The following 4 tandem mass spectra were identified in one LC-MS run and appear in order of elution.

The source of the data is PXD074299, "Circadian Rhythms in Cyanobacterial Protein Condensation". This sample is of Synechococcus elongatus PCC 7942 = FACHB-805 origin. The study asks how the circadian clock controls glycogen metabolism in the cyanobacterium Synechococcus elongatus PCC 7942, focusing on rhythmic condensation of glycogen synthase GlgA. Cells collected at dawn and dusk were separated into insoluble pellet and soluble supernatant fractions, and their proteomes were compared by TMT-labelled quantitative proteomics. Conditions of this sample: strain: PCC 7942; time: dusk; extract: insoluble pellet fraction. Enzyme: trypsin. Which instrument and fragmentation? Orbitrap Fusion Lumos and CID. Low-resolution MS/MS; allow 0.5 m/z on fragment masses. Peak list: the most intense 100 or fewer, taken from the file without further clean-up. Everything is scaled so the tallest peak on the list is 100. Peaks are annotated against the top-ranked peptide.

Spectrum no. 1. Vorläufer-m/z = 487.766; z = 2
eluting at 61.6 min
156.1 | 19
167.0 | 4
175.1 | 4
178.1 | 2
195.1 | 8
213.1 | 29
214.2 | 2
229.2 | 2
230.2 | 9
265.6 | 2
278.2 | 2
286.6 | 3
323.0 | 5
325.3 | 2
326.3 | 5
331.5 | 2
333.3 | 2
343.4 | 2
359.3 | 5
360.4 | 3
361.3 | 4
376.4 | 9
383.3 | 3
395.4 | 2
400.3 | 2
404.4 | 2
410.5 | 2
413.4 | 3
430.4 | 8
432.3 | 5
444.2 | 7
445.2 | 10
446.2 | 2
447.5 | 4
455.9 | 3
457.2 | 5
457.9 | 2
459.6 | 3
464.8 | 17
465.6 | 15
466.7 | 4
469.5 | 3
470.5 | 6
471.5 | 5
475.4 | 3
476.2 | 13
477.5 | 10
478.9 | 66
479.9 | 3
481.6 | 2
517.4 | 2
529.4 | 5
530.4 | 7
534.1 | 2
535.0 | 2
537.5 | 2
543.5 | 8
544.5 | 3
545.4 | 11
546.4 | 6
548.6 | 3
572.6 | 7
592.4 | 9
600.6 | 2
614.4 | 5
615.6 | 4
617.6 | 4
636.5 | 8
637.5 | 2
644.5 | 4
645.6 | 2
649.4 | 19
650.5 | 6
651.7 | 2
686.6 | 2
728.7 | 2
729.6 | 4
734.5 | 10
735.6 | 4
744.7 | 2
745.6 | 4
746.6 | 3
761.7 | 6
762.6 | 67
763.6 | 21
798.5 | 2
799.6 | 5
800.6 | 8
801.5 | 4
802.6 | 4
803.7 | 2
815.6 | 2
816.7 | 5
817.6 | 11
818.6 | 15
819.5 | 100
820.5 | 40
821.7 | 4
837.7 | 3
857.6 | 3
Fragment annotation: 156.1: y1 +H | 213.1: y2 +G | 326.3: y3 +I | 383.3: y4 +G | 530.4: y5 +F | 644.5: y6 +N | 445.2: b2 +[TMT6plex]-TN | 592.4: b3 +F | 649.4: b4 +G | 762.6: b5 +I | 819.5: b6 +G | 195.1: y2-H2O | 734.5: a5 | 478.9: parent-H2O++ | 446.2: b2 M+1 | 645.6: y6 M+1 | 650.5: b4 M+1 | 763.6: b5 M+1 | 820.5: b6 M+1
Rank 1: [TMT6plex]-TNFGIGH, very high

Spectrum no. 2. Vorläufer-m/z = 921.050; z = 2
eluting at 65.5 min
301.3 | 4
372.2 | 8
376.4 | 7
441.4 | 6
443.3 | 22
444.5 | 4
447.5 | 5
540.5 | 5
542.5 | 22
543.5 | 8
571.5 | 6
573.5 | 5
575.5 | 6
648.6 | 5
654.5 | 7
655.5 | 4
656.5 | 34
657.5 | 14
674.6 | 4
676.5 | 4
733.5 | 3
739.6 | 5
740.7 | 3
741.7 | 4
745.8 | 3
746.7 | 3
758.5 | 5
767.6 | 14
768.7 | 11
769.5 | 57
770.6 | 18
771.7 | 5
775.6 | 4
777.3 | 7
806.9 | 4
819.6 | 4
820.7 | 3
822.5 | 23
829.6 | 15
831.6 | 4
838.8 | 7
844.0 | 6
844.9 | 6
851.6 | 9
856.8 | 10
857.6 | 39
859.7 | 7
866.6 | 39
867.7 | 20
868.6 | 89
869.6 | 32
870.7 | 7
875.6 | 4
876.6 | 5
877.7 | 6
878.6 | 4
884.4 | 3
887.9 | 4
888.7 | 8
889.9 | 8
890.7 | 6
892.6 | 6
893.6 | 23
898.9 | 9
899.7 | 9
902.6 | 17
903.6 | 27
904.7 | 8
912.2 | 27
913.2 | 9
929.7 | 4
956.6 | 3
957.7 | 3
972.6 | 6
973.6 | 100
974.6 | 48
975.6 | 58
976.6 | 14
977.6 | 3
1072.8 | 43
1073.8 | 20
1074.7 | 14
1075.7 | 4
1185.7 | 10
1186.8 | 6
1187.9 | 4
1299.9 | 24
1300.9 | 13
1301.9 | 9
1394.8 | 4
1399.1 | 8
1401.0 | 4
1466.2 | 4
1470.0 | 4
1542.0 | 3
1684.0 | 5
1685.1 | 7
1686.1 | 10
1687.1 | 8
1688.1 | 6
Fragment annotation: 376.4: y1 +K[TMT6plex] | 447.5: y2 +A | 575.5: y4 +GA | 676.5: y5 +T | 975.6: y8 +PTT | 1401.0: y12 | 441.4: b5 | 540.5: b6 +V | 654.5: b7 +N | 767.6: b8 +I | 866.6: b9 +V | 1394.8: b15 | 739.6: a8 | 912.2: parent-H2O++ | 655.5: b7 M+1 | 867.7: b9 M+1 | 976.6: y8 M+1
Rank 1: ARAAAVNIVPTTTGAAK[TMT6plex], high

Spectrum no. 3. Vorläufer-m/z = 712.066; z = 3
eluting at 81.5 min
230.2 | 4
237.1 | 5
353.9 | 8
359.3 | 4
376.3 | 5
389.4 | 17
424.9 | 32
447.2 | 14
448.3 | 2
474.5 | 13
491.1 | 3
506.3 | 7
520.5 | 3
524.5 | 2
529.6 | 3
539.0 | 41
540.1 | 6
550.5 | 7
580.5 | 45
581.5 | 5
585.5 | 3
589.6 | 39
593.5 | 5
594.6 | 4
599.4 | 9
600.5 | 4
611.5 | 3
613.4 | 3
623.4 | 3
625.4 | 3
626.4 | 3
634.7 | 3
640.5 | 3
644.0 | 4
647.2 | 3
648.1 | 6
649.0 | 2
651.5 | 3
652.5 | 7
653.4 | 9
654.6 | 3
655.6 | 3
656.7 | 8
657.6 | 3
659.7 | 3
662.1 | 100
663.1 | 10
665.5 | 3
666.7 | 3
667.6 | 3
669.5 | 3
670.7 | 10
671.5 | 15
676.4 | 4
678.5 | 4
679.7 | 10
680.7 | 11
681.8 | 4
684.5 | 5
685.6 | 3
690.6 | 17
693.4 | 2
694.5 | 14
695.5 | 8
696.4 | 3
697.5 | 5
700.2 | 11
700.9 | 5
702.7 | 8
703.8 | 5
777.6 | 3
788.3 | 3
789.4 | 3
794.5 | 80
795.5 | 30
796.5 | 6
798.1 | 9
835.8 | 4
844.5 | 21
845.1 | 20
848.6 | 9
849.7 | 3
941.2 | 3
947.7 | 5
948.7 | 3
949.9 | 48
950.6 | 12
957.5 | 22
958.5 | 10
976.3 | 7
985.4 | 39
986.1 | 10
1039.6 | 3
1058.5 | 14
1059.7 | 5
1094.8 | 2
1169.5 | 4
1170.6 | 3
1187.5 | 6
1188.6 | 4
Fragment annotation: 237.1: y2 +AM[Oxidation] | 447.2: y4 +PI | 697.5: y6 +HI | 794.5: y7 +P | 957.5: y8 +Y | 1058.5: y9 +T | 1187.5: y10 +E | 644.0: y11++ +V | 679.7: y12++ +A | 593.5: b3 +[TMT6plex]-HLI | 777.6: b5 +LA | 389.4: b5++ | 848.6: b6 +A | 424.9: b6++ | 947.7: b7 +V | 474.5: b7++ | 539.0: b8++ +E | 589.6: b9++ +T | 844.5: b13++ | 949.9: b15++ +PI | 985.4: b16++ +A | 580.5: b9-H2O++ | 662.1: b10-H2O++ | 670.7: y12-H2O++ or b10++ | 448.3: y4 M+1 | 795.5: y7 M+1 | 849.7: b6 M+1 | 948.7: b7 M+1 | 958.5: y8 M+1 | 1059.7: y9 M+1 | 1188.6: y10 M+1
Rank 1: [TMT6plex]-HLILAAVETYPHIPIAM[Oxidation], high

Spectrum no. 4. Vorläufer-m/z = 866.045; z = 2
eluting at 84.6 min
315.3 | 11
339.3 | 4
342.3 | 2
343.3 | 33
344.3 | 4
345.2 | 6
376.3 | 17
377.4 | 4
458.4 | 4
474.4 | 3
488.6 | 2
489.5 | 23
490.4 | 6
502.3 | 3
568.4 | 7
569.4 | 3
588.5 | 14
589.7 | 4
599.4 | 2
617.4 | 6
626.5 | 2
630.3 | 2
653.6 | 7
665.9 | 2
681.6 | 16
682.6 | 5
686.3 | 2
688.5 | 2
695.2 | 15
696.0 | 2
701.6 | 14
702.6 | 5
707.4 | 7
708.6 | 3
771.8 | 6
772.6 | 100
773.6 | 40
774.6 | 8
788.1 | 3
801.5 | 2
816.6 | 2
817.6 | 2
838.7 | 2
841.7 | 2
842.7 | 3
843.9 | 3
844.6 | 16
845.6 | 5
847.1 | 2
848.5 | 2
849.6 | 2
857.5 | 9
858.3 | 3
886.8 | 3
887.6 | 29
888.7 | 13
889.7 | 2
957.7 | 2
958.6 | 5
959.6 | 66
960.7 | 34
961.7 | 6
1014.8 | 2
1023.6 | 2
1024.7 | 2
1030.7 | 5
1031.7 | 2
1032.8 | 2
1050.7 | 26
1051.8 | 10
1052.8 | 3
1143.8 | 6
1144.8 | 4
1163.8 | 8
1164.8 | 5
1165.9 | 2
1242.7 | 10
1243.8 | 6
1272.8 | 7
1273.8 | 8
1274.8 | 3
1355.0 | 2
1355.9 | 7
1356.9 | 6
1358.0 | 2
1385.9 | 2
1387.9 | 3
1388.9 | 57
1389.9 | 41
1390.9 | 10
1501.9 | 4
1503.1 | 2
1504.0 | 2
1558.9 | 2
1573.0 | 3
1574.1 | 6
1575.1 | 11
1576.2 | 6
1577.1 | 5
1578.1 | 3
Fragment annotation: 376.3: y1 +K[TMT6plex] | 489.5: y2 +I | 588.5: y3 +V | 701.6: y4 +L | 772.6: y5 +A | 887.6: y6 +N[Deamidated] | 1050.7: y7 +Y | 1163.8: y8 +I | 1388.9: y10 +PQ | 695.2: y10++ | 343.3: b1 +[TMT6plex]-L | 568.4: b3 +PQ | 681.6: b4 +I | 844.6: b5 +Y | 959.6: b6 +N[Deamidated] | 1030.7: b7 +A | 1143.8: b8 +L | 1242.7: b9 +V | 1355.9: b10 +I | 315.3: a1 | 653.6: a4 | 816.6: a5 | 377.4: y1 M+1 | 490.4: y2 M+1 | 569.4: b3 M+1 | 589.7: y3 M+1 | 682.6: b4 M+1 | 702.6: y4 M+1 | 773.6: y5 M+1 | 845.6: b5 M+1 | 888.7: y6 M+1 | 960.7: b6 M+1 | 1031.7: b7 M+1 | 1051.8: y7 M+1 | 1144.8: b8 M+1 | 1164.8: y8 M+1 | 1243.8: b9 M+1 | 1356.9: b10 M+1 | 1389.9: y10 M+1
Rank 1: [TMT6plex]-LPQIYN[Deamidated]ALVIK[TMT6plex], very high